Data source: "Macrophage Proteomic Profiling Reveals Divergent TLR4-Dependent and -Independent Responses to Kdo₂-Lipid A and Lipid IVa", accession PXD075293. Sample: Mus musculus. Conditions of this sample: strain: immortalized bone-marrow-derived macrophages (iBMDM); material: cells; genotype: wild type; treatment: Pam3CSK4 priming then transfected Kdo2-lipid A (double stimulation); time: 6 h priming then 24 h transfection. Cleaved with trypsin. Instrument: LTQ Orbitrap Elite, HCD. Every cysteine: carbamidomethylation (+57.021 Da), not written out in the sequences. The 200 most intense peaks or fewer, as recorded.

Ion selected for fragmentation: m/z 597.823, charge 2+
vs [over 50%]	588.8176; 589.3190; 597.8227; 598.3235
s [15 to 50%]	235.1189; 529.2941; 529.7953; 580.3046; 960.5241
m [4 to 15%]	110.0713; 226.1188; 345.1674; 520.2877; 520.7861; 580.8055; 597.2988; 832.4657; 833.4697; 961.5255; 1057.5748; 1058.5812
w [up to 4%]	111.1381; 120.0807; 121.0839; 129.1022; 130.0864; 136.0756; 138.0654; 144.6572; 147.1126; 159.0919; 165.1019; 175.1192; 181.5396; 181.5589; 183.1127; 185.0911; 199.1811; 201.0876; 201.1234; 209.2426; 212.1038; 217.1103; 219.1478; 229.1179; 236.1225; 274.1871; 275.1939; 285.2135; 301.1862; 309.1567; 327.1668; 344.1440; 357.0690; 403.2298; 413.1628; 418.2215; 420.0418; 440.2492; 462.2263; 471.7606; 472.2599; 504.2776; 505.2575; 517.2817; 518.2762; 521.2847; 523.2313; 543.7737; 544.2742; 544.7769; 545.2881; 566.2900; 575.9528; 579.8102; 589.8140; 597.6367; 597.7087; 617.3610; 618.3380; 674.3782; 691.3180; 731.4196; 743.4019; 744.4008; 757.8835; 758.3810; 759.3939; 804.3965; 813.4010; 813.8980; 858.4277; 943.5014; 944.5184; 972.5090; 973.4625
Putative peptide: HPQTIISGWR
Reliability: high, 99%
Modified residues: none
Formula: C54H83N17O14
Theoretical neutral mass: 1193.6305 Da
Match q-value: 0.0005
Protein: T-complex protein 1 subunit beta (Cct2, P80314)
Location: 122-131
Organism: Mus musculus
Neutral mass: 1193.631 Da
Peptide ends: one end was not made by the enzyme
Residues the ladder does not order: G8-W9
Ion assignments: 110.07 (imm(H)); 159.09 (imm(W)); 175.12 (y1); 183.11 (int(IS-H2O)); 201.12 (int(IS)); 217.11 (b2-H2O); 226.12 (int(PQ)); 235.12 (b2); 236.12 (b2 13C); 309.16 (int(PQT-H2O)); 327.17 (int(PQT)); 345.17 (b3-H2O); 418.22 (y3); 440.25 (int(PQTI)); 471.76 (y8-H2O(2+)); 472.26 (y8-NH3(2+)); 505.26 (y4); 520.29 (y9-H2O(2+)); 520.79 (y9-NH3(2+)); 521.28 (y9-NH3(2+) 13C); 529.29 (y9(2+)); 529.80 (y9(2+) 13C); 588.82 (parent-H2O(2+)); 589.32 (parent-H2O(2+) 13C); 597.82 (parent(2+)); 598.32 (parent(2+) 13C); 618.34 (y5); 731.42 (y6); 832.47 (y7); 833.47 (y7 13C); 943.50 (y8-NH3); 960.52 (y8); 961.53 (y8 13C); 1057.57 (y9); 1058.58 (y9 13C)